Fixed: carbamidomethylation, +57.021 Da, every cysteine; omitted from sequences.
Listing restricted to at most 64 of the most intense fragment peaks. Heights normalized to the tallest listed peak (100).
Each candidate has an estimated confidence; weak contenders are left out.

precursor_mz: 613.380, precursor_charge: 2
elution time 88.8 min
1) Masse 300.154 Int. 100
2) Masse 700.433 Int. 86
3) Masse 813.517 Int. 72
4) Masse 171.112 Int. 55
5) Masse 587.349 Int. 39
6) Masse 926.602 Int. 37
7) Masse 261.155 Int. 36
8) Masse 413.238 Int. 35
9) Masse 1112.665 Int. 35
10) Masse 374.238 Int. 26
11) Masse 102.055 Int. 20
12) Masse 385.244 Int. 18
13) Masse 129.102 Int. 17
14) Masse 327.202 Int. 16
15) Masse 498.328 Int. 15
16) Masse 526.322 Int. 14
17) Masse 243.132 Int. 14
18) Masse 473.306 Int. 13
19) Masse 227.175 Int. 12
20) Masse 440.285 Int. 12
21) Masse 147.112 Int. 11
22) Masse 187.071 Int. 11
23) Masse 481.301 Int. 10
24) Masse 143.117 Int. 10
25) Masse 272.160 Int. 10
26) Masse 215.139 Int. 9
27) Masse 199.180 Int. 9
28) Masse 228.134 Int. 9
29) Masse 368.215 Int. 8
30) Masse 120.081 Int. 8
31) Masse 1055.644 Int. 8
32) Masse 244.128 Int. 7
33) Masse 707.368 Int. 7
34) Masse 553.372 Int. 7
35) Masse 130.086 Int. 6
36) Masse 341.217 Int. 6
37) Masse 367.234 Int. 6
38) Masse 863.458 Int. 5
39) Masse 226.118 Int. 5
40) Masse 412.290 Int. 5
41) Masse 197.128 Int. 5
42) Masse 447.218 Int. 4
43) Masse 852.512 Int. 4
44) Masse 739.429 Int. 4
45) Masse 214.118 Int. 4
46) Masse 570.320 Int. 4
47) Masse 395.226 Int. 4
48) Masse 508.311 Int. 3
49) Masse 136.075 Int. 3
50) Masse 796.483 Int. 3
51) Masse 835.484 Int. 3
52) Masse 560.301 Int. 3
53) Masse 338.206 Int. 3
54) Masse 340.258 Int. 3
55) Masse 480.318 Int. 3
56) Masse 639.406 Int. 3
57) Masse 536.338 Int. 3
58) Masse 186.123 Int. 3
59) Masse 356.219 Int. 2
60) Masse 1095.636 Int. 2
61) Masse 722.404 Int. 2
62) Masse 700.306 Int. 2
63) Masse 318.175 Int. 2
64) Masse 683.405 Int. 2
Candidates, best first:
#1 LGELLLNVLNK (prob. 0.99)
Mods: none; Elemental formula: C56H100N14O16; Theoretical neutral mass: 1224.7442 Da; Bond coverage: 10 of 10; Protein's organism: Marchantia polymorpha; Observed mass: 1224.745 Da
Identified fragments: 300.154 = b(3); 700.433 = y(6); 813.517 = y(7); 171.112 = b(2); 587.349 = y(5); 926.602 = y(8); 261.155 = y(2); 413.238 = b(4); 1112.665 = y(10); 374.238 = y(3); 102.055 = imm(E); 385.244 = a(4); 129.102 = y(1)-H2O; 327.202 = internal LNV; 498.328 = a(5); 526.322 = b(5); 243.132 = internal EL; 473.306 = y(4); 227.175 = internal LL; 440.285 = internal LLNV; 147.112 = y(1); 187.071 = internal GE; 143.117 = a(2); 272.160 = a(3); 215.139 = internal EL-CO; 199.180 = internal LL-CO; 228.134 = internal LN; 1055.644 = y(9); 244.128 = y(2)-NH3; 130.086 = y(1)-NH3; 341.217 = internal LLN; 852.512 = b(8); 214.118 = internal NV; 570.320 = y(5)-NH3; 395.226 = b(4)-H2O; 508.311 = b(5)-H2O; 796.483 = y(7)-NH3; 835.484 = b(8)-NH3; 338.206 = internal ELL-H2O; 340.258 = internal LLL; 639.406 = b(6); 186.123 = internal NV-CO; 356.219 = internal ELL; 1095.636 = y(10)-NH3; 683.405 = y(6)-NH3
Apparently also in the isolation window: YALQELNAAGVFLEGNK [z=3] - 318.175 = y(3); 447.218 = y(4); 560.301 = y(5); 707.368 = y(6); 863.458 = y(8)

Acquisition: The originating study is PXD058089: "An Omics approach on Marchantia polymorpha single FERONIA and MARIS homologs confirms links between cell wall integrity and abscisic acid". Organism: Marchantia polymorpha. Experimental condition: run type: fraction series; material: thallus with rhizoids; pooled conditions: Tak-1, Tak-2, Mpfer-1, Mpmri-1; extract: strong cation exchange fractionation; fraction: SCX fraction 8. Cleavage enzyme: trypsin. Acquisition details: instrument Q Exactive Plus, fragmentation HCD.